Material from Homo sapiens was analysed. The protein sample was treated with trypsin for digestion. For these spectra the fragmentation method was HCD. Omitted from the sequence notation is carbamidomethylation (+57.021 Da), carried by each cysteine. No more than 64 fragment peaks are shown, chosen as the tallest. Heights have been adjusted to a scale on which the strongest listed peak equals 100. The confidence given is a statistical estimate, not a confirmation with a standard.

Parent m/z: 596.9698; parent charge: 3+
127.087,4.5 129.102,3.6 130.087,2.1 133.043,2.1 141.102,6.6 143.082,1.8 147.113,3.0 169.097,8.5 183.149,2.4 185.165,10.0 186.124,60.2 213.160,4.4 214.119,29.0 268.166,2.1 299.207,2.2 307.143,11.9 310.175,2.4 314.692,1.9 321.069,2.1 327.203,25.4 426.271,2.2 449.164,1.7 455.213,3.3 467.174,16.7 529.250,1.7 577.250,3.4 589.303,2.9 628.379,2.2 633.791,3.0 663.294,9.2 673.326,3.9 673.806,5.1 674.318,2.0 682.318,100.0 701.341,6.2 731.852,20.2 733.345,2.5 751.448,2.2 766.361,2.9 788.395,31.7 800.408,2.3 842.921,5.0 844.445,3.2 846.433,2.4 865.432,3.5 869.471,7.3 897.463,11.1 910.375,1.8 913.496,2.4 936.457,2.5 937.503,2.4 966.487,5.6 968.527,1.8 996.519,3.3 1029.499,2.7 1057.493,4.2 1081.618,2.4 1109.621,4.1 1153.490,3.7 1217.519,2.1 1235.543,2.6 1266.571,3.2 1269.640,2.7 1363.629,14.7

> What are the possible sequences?
1) NVLVPLSRSCPVCCK (prob. 99%)

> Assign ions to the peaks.
| m/z | ion |
|---|---|
| 129.102 | y1-H2O |
| 130.087 | y1-NH3 |
| 133.043 | immonium C(cam) |
| 147.113 | y1 |
| 185.165 | int VL-CO |
| 186.124 | a2 |
| 213.160 | int VL |
| 214.119 | b2 |
| 299.207 | a3 |
| 307.143 | y2 |
| 310.175 | b3-NH3 |
| 321.069 | int CC |
| 327.203 | b3 |
| 426.271 | b4 |
| 449.164 | y3-H2O |
| 467.174 | y3 |
| 577.250 | y9 2+ |
| 633.791 | y10 2+ |
| 663.294 | y5 |
| 673.806 | y11-NH3 2+ |
| 682.318 | y11 2+ |
| 701.341 | int PLSRSC |
| 731.852 | y12 2+ |
| 788.395 | y13 2+ |
| 1153.490 | y9 |
| 1266.571 | y10 |
| 1363.629 | y11 |